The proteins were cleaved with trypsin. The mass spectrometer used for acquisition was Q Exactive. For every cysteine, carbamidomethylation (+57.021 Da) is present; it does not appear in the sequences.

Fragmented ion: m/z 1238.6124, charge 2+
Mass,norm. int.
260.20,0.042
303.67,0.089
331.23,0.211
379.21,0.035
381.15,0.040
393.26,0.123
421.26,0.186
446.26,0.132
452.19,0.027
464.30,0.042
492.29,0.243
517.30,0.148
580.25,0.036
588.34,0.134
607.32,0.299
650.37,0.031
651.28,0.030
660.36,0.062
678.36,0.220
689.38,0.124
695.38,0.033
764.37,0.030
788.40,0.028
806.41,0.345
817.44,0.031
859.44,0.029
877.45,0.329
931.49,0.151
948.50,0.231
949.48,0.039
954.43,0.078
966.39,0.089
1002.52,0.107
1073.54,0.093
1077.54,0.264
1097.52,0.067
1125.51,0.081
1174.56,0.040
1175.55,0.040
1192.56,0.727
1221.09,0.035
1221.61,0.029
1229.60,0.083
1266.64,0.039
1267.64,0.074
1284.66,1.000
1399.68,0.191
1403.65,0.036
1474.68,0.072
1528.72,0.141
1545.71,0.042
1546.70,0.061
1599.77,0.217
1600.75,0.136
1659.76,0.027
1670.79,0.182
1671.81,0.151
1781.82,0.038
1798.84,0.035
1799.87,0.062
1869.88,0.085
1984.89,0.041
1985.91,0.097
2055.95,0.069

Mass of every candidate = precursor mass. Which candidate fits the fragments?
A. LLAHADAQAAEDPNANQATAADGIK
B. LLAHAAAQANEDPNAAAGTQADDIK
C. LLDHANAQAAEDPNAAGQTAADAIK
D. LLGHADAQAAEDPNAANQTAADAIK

D (LLGHADAQAAEDPNAANQTAADAIK). Matched fragment ions of the b and y series: 2 for A, 3 for B, 9 for C and 33 for D.

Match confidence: very strong
Assignments: 260.20 -> y2, 331.23 -> y3, 446.26 -> y4, 517.30 -> y5, 588.34 -> y6, 689.38 -> y7, 817.44 -> y8, 931.49 -> y9, 1002.52 -> y10, 1073.54 -> y11, 1284.66 -> y13, 1399.68 -> y14, 1528.72 -> y15, 1599.77 -> y16, 1670.79 -> y17, 1798.84 -> y18, 1869.88 -> y19, 1984.89 -> y20, 2055.95 -> y21, 1125.51 -> y23++, 421.26 -> b4, 492.29 -> b5, 607.32 -> b6, 678.36 -> b7, 806.41 -> b8, 877.45 -> b9, 948.50 -> b10, 1077.54 -> b11, 1192.56 -> b12, 1403.65 -> b14, 1474.68 -> b15, 1545.71 -> b16, 1659.76 -> b17, 1266.64 -> y13-H2O, 1267.64 -> y13-NH3, 1781.82 -> y18-NH3, 788.40 -> b8-H2O, 859.44 -> b9-H2O, 1174.56 -> b12-H2O, 1175.55 -> b12-NH3, 764.37 -> b16-H2O++, 393.26 -> a4, 464.30 -> a5, 650.37 -> a7, 1229.60 -> precursor-H2O++, 379.21 -> int(LGHA), 381.15 -> int(GHAD), 1546.70 -> b16 isotope